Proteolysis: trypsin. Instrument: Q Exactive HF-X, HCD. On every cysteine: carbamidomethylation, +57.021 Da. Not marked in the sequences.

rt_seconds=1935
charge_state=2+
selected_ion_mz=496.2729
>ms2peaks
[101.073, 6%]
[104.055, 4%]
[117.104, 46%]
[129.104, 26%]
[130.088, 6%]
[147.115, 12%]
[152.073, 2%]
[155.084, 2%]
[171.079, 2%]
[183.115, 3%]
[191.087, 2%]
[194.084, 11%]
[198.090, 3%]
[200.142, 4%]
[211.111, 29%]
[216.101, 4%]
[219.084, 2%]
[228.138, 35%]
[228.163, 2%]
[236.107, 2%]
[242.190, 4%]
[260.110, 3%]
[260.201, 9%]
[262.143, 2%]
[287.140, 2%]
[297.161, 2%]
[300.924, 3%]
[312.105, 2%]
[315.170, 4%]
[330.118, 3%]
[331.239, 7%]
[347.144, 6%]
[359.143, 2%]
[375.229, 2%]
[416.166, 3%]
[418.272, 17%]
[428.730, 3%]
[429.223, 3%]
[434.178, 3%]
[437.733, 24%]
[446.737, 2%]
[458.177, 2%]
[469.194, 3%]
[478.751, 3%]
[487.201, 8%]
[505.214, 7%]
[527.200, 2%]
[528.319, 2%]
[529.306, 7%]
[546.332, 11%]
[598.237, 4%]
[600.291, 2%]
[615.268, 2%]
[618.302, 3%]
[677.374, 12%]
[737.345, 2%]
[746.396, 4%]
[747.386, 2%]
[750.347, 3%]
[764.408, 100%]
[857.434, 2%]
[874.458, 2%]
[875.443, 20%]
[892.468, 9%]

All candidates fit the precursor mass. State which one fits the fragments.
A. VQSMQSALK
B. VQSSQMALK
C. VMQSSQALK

A fits best.

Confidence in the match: confident, 99%
Peak annotations:
* 147.115 = y1
* 260.201 = y2
* 331.239 = y3
* 418.272 = y4
* 546.332 = y5
* 677.374 = y6
* 764.408 = y7
* 892.468 = y8
* 446.737 = y8²⁺
* 228.138 = b2
* 315.170 = b3
* 129.104 = y1-H2O
* 130.088 = y1-NH3
* 242.190 = y2-H2O
* 528.319 = y5-H2O
* 529.306 = y5-NH3
* 746.396 = y7-H2O
* 747.386 = y7-NH3
* 874.458 = y8-H2O
* 875.443 = y8-NH3
* 437.733 = y8-H2O²⁺
* 211.111 = b2-NH3
* 297.161 = b3-H2O
* 200.142 = a2
* 191.087 = SM-CO internal
* 198.090 = QS-H2O internal
* 216.101 = QS internal
* 219.084 = SM internal
* 260.110 = MQ internal
* 287.140 = QSA internal
* 347.144 = QSM internal
* 434.178 = SMQS internal
* 101.073 = immonium Q
* 104.055 = immonium M